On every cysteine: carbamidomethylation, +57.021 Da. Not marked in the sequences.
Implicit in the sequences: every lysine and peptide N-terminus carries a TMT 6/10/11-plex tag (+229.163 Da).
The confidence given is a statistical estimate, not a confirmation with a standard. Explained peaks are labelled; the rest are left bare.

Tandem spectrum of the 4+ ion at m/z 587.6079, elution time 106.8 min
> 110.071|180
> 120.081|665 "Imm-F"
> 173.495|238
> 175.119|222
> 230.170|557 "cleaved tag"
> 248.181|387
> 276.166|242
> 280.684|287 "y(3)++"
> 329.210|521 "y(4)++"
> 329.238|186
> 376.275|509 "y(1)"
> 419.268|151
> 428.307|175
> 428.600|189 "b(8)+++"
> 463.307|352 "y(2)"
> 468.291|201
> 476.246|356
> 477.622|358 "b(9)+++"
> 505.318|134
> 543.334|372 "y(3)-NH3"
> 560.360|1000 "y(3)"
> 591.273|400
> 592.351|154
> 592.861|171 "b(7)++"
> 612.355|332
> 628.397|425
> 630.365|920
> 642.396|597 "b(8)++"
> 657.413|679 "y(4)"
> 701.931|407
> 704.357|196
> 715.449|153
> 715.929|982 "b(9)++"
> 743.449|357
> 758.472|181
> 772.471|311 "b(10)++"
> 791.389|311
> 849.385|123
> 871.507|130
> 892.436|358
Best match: RADAKPSVFIFPPSK - 0.99
PTMs: only the fixed ones
Theoretical neutral mass: 2346.4032 Da
Mass error: -0.3 ppm
Bonds covered: 8 of 14
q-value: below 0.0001
Measured neutral mass: 2346.402 Da
Order not shown by the fragments: R1-S7
Probably co-isolated: VVDSLQTSLDAETR, 3+, precursor 588.32. Ions: y(1) = 175.119 | y(2) = 276.166 | b(2) = 428.307 | y(4) = 476.246 | y(5) = 591.273 | b(4) = 630.365 | y(6) = 704.357 | b(5) = 743.449 | y(7) = 791.389 | b(6) = 871.507 | y(8) = 892.436

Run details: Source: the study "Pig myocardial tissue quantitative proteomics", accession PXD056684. The sample analysed here came from Sus scrofa domesticus. Recorded for this sample: strain: Large White; material: myocardial tissue. The peptides result from digestion with trypsin. These are HCD spectra acquired on Orbitrap Fusion.